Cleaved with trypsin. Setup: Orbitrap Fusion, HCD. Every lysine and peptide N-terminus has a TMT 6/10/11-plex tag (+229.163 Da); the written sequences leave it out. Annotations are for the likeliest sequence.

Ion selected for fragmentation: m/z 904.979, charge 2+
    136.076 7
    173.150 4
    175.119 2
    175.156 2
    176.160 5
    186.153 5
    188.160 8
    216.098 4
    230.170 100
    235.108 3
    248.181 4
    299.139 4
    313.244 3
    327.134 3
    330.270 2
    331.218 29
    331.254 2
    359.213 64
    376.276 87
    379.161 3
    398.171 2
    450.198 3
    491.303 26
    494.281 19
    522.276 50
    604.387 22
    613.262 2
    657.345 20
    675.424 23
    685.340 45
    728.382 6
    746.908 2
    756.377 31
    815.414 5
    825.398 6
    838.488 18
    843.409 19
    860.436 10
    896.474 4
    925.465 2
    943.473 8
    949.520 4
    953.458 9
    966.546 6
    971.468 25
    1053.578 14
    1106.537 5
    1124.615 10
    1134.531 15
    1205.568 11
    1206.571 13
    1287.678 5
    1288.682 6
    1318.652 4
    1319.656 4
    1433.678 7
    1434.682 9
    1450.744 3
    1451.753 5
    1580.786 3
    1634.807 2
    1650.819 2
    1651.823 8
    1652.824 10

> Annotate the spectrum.
136.076 imm. Y; 216.098 int(SQ); 230.170 tag ion; 235.108 int(YA); 299.139 int(YY-CO); 327.134 int(YY); 331.218 a1; 359.213 b1; 376.276 y1; 379.161 int(SQY); 398.171 int(YYA); 450.198 int(YASQ); 491.303 y2; 494.281 a2; 522.276 b2; 604.387 y3; 657.345 a3; 675.424 y4; 685.340 b3; 728.382 a4; 756.377 b4; 815.414 a5; 825.398 b5-H2O; 838.488 y5; 843.409 b5; 943.473 a6; 949.520 y6-NH3; 953.458 b6-H2O; 966.546 y6; 971.468 b6; 1053.578 y7; 1106.537 a7; 1124.615 y8; 1134.531 b7; 1205.568 b8; 1206.571 b8 isotope; 1287.678 y9; 1288.682 y9 isotope; 1318.652 b9; 1319.656 b9 isotope; 1433.678 b10; 1434.682 b10 isotope; 1450.744 y10; 1451.753 y10 isotope

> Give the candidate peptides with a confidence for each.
{"EYYASQYALDK": "confident, 99%"}

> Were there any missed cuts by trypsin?
No site was missed.

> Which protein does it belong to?
Glucosidase II subunit alpha (GCS2alpha, Q7KMM4), residues 497 to 507.

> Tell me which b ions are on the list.
b1, b2, b3, b4, b5, b6, b7, b8, b9 and b10.